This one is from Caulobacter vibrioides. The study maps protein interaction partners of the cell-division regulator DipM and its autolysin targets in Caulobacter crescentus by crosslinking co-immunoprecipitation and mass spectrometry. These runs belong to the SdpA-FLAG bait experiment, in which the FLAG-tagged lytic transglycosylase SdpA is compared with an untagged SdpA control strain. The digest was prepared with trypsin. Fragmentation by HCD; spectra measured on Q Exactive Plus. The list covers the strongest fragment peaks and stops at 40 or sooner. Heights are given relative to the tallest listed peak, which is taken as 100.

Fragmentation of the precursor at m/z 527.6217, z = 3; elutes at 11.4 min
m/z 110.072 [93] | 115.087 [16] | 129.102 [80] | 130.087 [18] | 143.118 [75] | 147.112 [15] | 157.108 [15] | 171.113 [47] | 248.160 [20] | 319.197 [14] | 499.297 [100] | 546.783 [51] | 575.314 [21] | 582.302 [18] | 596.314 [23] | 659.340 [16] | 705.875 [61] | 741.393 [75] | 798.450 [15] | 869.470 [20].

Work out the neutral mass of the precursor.
1579.843 Da, found by subtracting 1.00728 from the m/z and multiplying the difference by 3.

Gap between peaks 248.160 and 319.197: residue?
The two peaks differ by 71.037; this matches alanine (A), residue mass 71.037.

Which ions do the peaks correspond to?
147.112 = y(1), 248.160 = y(2), 319.197 = y(3), 575.314 = y(7), 705.875 = y(15)^2, 741.393 = y(16)^2, 171.113 = b(2), 798.450 = b(8), 596.314 = b(13)^2, 129.102 = y(1)-H2O, 130.087 = y(1)-NH3, 143.118 = a(2), 110.072 = immonium H

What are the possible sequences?
VASALRAEAHGGAAATK
Reliability: 99%

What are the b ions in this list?
b2, b8 and b13.

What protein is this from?
PAS-containing EAL phosphodiesterase (CCNA_01140, A0A0H3C782), residues 176 to 192.

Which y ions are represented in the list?
y1, y2, y3, y7, y15 and y16.

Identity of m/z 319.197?
m/z 319.197, ion y(3), the last 3 residues (ATK), charge 1+.